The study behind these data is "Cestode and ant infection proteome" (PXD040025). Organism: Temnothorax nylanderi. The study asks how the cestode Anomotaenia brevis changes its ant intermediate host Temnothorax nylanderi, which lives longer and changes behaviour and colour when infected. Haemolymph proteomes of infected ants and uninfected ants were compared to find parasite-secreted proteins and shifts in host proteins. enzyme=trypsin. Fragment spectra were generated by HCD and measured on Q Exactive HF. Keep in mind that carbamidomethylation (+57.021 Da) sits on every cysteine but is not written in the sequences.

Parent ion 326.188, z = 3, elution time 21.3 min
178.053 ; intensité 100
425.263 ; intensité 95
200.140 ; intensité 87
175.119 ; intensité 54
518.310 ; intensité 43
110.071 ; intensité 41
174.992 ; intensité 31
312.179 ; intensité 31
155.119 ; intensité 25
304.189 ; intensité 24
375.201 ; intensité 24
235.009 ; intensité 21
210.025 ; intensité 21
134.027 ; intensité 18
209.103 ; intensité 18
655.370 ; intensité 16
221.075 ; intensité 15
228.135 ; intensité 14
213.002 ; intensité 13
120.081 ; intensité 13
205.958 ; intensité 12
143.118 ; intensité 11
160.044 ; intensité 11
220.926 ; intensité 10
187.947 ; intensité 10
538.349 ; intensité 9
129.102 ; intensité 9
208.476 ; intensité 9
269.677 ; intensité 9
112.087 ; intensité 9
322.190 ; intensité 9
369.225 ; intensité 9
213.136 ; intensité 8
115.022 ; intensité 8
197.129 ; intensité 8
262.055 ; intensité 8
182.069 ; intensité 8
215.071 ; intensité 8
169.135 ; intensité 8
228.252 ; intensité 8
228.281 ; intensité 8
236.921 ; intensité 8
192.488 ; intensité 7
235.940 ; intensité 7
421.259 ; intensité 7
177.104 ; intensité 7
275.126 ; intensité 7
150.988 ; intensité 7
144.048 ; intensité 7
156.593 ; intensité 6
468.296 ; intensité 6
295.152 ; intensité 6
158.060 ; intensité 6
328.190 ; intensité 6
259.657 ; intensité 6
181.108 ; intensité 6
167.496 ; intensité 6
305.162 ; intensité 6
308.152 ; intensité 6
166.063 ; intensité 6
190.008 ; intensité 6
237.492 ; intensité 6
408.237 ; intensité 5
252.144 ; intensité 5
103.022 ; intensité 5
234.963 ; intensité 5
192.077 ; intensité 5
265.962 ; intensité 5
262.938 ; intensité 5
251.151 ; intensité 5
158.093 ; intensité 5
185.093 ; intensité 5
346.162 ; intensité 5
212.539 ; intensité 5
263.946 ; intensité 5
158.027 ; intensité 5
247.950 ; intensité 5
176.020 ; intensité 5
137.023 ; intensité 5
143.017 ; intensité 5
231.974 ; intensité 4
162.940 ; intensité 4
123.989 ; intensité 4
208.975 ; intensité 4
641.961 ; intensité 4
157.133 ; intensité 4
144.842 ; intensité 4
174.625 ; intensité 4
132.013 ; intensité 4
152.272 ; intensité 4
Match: LAHHPVFR (98%)
Formula: C46H69N15O9
Calculated mass: 975.5403 Da
Share of listed intensity explained: 19%
Backbone bonds with an ion: 5 of 7
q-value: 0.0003
Order taken from the database: L1-H3
Peak assignments: 175.119 -> y1, 518.310 -> y4, 110.071 -> imm(H), 655.370 -> b6, 120.081 -> imm(F), 112.087 -> imm(R-17), 322.190 -> b3, 421.259 -> y3, 328.190 -> b6^2, 259.657 -> y4^2, 305.162 -> y2-17, 158.093 -> y1-17, 157.133 -> a2